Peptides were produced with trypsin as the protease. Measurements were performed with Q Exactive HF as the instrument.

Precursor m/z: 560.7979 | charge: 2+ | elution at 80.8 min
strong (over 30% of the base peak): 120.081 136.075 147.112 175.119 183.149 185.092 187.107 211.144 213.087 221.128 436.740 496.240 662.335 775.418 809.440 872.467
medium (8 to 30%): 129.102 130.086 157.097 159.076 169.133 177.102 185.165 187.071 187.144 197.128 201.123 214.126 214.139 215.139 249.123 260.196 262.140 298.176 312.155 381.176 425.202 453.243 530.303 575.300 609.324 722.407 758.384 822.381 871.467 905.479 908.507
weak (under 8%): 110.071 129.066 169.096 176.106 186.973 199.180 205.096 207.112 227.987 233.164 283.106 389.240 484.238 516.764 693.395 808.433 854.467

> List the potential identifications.
DPVSLIAYDK (prob. 0.99)

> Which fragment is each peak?
129.102 -> y1-H2O, 130.086 -> y1-NH3, 136.075 -> imm Y, 147.112 -> y1, 185.092 -> a2, 213.087 -> b2, 262.140 -> y2, 312.155 -> b3, 381.176 -> b4-H2O, 425.202 -> y3, 496.240 -> y4, 609.324 -> y5, 722.407 -> y6, 809.440 -> y7, 908.507 -> y8

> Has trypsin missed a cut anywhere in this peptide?
There are none.

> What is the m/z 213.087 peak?
The peak at m/z 213.087 comes from b2, that is, the first 2 residues (DP), charge 1+.

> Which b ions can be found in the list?
b2 and b3.